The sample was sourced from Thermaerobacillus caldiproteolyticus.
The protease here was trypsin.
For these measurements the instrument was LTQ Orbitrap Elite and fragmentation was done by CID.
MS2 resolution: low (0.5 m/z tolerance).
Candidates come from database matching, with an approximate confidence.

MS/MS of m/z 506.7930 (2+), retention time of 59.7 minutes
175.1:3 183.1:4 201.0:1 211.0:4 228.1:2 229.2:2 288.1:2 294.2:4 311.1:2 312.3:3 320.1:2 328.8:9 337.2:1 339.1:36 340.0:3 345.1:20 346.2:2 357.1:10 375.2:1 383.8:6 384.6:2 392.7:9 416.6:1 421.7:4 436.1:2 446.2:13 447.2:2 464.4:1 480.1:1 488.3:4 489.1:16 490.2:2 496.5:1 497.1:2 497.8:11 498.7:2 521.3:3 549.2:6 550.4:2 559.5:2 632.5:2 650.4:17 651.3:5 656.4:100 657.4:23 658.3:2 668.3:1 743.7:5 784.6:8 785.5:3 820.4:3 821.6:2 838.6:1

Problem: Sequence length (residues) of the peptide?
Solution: It has 9 residues.

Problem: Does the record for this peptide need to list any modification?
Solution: None.

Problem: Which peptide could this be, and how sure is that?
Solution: EVQPLTGLR (prob. 0.99)

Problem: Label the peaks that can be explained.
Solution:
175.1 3 y1
183.1 4 unknown
201.0 1 unknown
211.0 4 b2-H2O
228.1 2 unknown
229.2 2 b2
288.1 2 unknown
294.2 4 unknown
311.1 2 unknown
312.3 3 unknown
320.1 2 unknown
328.8 9 y6++
337.2 1 unknown
339.1 36 b3-H2O
340.0 3 unknown
345.1 20 y3
346.2 2 unknown
357.1 10 b3
375.2 1 unknown
383.8 6 unknown
384.6 2 unknown
392.7 9 y7++
416.6 1 unknown
421.7 4 unknown
436.1 2 b4-H2O
446.2 13 y4
447.2 2 y4 isotope
464.4 1 unknown
480.1 1 unknown
488.3 4 unknown
489.1 16 unknown
490.2 2 unknown
496.5 1 unknown
497.1 2 unknown
497.8 11 precursor-H2O++
498.7 2 unknown
521.3 3 unknown
549.2 6 b5-H2O
550.4 2 b5-H2O isotope
559.5 2 y5
632.5 2 unknown
650.4 17 b6-H2O
651.3 5 unknown
656.4 100 y6
657.4 23 y6 isotope
658.3 2 unknown
668.3 1 unknown
743.7 5 unknown
784.6 8 unknown
785.5 3 unknown
820.4 3 b8-H2O
821.6 2 b8-H2O isotope
838.6 1 unknown

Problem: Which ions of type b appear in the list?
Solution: b2 and b3.